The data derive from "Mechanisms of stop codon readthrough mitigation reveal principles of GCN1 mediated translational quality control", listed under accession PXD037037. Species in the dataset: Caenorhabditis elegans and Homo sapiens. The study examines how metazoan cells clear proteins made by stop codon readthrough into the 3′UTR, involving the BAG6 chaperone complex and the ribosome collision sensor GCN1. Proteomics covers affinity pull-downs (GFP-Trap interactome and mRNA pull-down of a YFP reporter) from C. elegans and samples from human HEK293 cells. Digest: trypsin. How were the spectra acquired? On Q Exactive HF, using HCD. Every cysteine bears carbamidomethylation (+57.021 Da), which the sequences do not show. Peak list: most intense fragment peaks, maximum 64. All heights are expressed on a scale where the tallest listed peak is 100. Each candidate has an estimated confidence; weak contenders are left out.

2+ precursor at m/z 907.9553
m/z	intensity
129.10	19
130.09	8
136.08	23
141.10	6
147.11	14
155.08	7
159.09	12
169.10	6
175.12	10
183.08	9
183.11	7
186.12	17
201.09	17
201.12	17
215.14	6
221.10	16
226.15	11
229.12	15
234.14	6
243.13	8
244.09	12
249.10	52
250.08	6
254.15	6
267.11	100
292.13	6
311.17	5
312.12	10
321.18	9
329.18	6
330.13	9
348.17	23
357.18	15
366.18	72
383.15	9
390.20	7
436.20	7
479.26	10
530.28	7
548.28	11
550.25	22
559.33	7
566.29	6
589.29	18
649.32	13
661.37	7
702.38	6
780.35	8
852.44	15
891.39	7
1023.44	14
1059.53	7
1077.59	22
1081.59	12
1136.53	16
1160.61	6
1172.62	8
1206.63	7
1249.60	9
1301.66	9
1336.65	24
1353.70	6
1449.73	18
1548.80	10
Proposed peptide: EHVLSLLDQMVNDSSK
Confidence in the match: firm, 99%
Mods: none | Theoretical neutral mass: 1813.8880 Da | Precursor error: +4.4 ppm | Explained intensity: 62% | Backbone bonds with an ion: 13 of 15 | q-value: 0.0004 | Protein match: Interferon-related developmental regulator N-terminal domain-containing protein (CELE_F58B3.6, Q20965) | Order taken from the database: E1-H2, D8-Q9
Assignments:
129.10	19	y(1)-H2O
130.09	8	y(1)-NH3
136.08	23	unassigned
141.10	6	unassigned
147.11	14	y(1)
155.08	7	unassigned
159.09	12	unassigned
169.10	6	unassigned
175.12	10	unassigned
183.08	9	unassigned
183.11	7	int. LS-H2O
186.12	17	unassigned
201.09	17	unassigned
201.12	17	int. LS
215.14	6	unassigned
221.10	16	unassigned
226.15	11	unassigned
229.12	15	int. LD
234.14	6	y(2)
243.13	8	unassigned
244.09	12	int. DQ
249.10	52	b(2)-H2O
250.08	6	unassigned
254.15	6	unassigned
267.11	100	b(2)
292.13	6	unassigned
311.17	5	unassigned
312.12	10	unassigned
321.18	9	y(3)
329.18	6	unassigned
330.13	9	unassigned
348.17	23	b(3)-H2O
357.18	15	int. LDQ
366.18	72	b(3)
383.15	9	unassigned
390.20	7	unassigned
436.20	7	y(4)
479.26	10	b(4)
530.28	7	unassigned
548.28	11	b(5)-H2O
550.25	22	y(5)
559.33	7	unassigned
566.29	6	b(5)
589.29	18	unassigned
649.32	13	y(6)
661.37	7	b(6)-H2O
702.38	6	unassigned
780.35	8	y(7)
852.44	15	unassigned
891.39	7	y(8)-NH3
1023.44	14	y(9)
1059.53	7	unassigned
1077.59	22	unassigned
1081.59	12	unassigned
1136.53	16	y(10)
1160.61	6	unassigned
1172.62	8	unassigned
1206.63	7	unassigned
1249.60	9	y(11)
1301.66	9	unassigned
1336.65	24	y(12)
1353.70	6	unassigned
1449.73	18	y(13)
1548.80	10	y(14)